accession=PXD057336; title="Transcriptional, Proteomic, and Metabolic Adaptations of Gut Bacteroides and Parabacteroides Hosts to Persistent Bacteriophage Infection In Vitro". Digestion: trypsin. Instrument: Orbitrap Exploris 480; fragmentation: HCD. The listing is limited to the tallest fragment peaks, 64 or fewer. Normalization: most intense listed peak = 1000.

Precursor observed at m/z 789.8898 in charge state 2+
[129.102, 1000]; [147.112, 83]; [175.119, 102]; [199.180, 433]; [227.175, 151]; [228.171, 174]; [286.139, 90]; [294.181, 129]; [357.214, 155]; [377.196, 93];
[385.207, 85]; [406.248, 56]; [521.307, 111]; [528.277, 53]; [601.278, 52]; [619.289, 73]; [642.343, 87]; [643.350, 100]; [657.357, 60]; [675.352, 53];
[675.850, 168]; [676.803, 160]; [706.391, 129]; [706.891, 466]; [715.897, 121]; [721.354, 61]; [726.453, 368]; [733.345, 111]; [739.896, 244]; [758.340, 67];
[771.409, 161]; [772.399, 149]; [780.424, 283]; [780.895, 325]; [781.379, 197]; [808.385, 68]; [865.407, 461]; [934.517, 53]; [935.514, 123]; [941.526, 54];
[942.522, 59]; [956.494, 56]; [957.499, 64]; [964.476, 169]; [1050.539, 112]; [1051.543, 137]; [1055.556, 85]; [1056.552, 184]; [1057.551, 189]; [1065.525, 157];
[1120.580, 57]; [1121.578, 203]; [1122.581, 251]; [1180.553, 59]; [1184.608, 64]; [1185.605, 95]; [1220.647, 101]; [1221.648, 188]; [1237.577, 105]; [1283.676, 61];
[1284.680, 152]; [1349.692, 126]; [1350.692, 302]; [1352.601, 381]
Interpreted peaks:
147.11 y1
406.25 y3
721.35 y6
808.39 y7
865.41 y8
964.48 y9
1065.53 y10
1180.55 y11
1237.58 y12
619.29 y12²⁺
1352.60 y13
676.80 y13²⁺
733.35 y14²⁺
227.18 b2
129.10 y1-H2O
199.18 a2
781.38 parent-NH3²⁺
286.14 internal LN[+0.9840]G
Leading candidate: LLN[+0.9840]GDTVGSAEDMKK (very high, 99%)
Explained intensity: 37%
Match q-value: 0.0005
Neutral mass: 1577.765 Da
Residues whose order the peaks leave open: A10-D12, M13-K14